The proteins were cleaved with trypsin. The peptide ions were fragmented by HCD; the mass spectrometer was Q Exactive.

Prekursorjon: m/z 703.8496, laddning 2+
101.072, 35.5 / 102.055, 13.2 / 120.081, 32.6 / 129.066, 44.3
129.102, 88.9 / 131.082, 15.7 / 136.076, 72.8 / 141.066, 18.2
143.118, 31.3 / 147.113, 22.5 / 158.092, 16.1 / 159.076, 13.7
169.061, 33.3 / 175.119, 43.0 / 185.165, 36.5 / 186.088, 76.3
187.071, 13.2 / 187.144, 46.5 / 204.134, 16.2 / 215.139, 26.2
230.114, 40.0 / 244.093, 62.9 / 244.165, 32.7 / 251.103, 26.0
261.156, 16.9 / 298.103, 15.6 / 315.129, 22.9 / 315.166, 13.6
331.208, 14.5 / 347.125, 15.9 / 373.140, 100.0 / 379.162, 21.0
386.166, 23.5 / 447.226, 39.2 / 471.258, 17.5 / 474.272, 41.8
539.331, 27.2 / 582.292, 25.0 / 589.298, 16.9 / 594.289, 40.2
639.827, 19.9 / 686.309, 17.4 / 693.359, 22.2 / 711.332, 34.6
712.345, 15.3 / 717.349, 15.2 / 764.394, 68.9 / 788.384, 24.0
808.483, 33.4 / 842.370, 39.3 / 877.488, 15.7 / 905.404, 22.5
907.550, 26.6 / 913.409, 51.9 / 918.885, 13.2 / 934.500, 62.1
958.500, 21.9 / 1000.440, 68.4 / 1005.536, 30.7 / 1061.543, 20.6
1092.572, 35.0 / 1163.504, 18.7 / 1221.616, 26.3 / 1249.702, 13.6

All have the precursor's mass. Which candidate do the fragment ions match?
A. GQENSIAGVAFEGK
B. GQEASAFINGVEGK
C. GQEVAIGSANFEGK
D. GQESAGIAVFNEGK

Choose D, GQESAGIAVFNEGK.

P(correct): 0.99
Fragment assignments: 101.072: Imm-Q; 102.055: Imm-E; 120.081: Imm-F; 129.102: y1-H2O; 147.113: y1; 158.092: a2; 169.061: b2-NH3; 186.088: b2; 204.134: y2; 298.103: b3-NH3; 315.129: b3; 315.166: y3-H2O; 447.226: y4; 594.289: y5; 693.359: y6; 764.394: y7; 877.488: y8; 934.500: y9; 1005.536: y10; 1092.572: y11; 1221.616: y12